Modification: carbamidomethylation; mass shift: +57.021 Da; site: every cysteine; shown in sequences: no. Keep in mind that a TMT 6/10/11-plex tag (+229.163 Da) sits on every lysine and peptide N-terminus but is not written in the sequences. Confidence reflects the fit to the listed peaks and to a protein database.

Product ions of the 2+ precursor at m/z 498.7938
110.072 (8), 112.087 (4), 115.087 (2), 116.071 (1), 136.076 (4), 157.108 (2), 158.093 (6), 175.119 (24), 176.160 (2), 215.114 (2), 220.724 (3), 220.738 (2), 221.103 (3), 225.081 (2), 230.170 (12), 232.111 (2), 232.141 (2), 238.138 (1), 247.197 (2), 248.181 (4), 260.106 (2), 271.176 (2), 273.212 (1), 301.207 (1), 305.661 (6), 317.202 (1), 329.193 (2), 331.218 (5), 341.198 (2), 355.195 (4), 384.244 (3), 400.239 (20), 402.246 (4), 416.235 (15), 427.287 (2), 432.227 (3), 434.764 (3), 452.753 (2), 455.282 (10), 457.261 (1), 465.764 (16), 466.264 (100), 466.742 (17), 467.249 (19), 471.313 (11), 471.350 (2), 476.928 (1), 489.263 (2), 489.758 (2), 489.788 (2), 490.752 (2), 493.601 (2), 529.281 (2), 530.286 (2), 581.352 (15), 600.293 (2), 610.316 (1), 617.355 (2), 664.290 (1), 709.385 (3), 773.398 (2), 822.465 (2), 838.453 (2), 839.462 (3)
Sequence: AN(deam)HGVLR
Chance of being right: 0.95
Mods: deamidation on N2; Theoretical neutral mass: 995.5715 Da; Mass error: +1.5 ppm; Matched intensity: 28%; Bond coverage: 5 of 6; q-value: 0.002; Observed mass: 995.573 Da; Order taken from the database: H3-G4
Labelled peaks: 110.072 -> imm. H | 112.087 -> imm. R-NH3 | 157.108 -> y1-H2O | 158.093 -> y1-NH3 | 175.119 -> y1 | 230.170 -> whole tag | 271.176 -> y2-NH3 | 273.212 -> a1 | 301.207 -> b1 | 305.661 -> b4^2 | 355.195 -> b5^2 | 416.235 -> b2 | 489.788 -> prec-H2O^2 | 581.352 -> y5 | 610.316 -> b4 | 709.385 -> b5 | 822.465 -> b6

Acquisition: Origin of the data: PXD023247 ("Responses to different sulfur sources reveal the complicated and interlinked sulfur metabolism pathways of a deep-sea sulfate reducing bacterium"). Taxon: Oceanidesulfovibrio marinus. Cells lysed by sonication in 8 M urea; reduced, alkylated, trypsin digested; TMT labelled, pooled; high-pH reverse-phase fractionation; nanoLC-MS/MS on Q Exactive Plus, NSI positive mode, data-dependent acquisition. Protease for the digest: trypsin. Note that the data were acquired on Q Exactive Plus with HCD fragmentation.